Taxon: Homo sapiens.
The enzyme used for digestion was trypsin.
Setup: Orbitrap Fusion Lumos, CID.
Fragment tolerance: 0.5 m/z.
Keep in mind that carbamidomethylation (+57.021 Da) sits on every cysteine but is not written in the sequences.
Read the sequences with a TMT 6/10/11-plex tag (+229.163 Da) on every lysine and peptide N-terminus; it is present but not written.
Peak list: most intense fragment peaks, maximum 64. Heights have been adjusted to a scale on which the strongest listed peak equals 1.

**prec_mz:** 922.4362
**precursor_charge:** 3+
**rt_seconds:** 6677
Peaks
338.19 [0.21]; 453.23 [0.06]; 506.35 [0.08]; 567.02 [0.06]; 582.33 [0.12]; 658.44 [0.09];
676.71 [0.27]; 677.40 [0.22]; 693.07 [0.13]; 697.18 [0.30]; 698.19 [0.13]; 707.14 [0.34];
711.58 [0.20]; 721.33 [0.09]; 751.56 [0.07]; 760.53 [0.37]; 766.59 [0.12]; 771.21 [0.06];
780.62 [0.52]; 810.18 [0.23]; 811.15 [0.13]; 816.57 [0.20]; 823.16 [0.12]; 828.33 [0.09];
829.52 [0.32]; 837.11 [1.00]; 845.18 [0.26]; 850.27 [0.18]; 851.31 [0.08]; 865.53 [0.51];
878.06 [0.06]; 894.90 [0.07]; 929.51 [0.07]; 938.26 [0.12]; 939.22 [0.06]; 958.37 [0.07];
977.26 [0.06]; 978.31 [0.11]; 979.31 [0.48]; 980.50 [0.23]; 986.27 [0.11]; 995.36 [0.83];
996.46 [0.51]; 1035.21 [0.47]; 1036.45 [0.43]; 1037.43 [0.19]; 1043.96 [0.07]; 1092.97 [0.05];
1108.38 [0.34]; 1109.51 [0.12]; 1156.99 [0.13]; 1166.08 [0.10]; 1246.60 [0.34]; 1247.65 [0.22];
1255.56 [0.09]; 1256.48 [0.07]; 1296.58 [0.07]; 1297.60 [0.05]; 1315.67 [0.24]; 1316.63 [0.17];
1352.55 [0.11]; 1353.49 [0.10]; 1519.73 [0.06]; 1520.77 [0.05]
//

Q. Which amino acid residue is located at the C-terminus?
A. The residue is arginine (R).

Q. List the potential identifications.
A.
1. YISQEEGPLS(ph)PFLGQLDEDYR (confidence 99%)

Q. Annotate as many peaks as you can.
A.
  338.19 y2
  453.23 y3
  582.33 y4
  697.18 y5
  810.18 y6
  938.26 y7
  995.36 y8
  1108.38 y9
  1255.56 y10
  1352.55 y11
  676.71 y11^2
  1519.73 y12
  760.53 y12^2
  958.37 y16^2
  506.35 b2
  721.33 b4
  850.27 b5
  979.31 b6
  1246.60 b9
  829.52 b12^2
  1035.21 b16^2
  1092.97 b17^2
  1156.99 b18^2
  977.26 y8-H2O
  711.58 y12-H3PO4^2
  845.18 y15-H3PO4^2
  1315.67 b10-H3PO4
  658.44 b10-H3PO4^2
  780.62 b12-H3PO4^2
  837.11 b13-H3PO4^2
  929.51 b15-H3PO4^2
  986.27 b16-H3PO4^2
  1043.96 b17-H3PO4^2
  707.14 b10^2 or b11-H3PO4^2
  816.57 y14-H3PO4^2 or y13^2
  865.53 y14^2 or b14-H3PO4^2
  978.31 b15^2 or y8-NH3
  698.19 y5 isotope
  811.15 y6 isotope
  851.31 b5 isotope
  939.22 y7 isotope
  980.50 b6 isotope
  996.46 y8 isotope
  1109.51 y9 isotope
  1247.65 b9 isotope
  1256.48 y10 isotope
  1316.63 b10-H3PO4 isotope
  1353.49 y11 isotope
  1520.77 y12 isotope

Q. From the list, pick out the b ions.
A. b2, b4, b5, b6, b9, b12, b16, b17 and b18.

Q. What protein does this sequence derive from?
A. Zinc finger protein 318 (ZNF318, Q5VUA4), residues 205 to 225.

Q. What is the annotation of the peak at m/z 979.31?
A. m/z 979.31 is due to b6, that is, the first 6 residues (YISQEE), charge 1+.

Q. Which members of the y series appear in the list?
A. y2, y3, y4, y5, y6, y7, y8, y9, y10, y11, y12 and y16.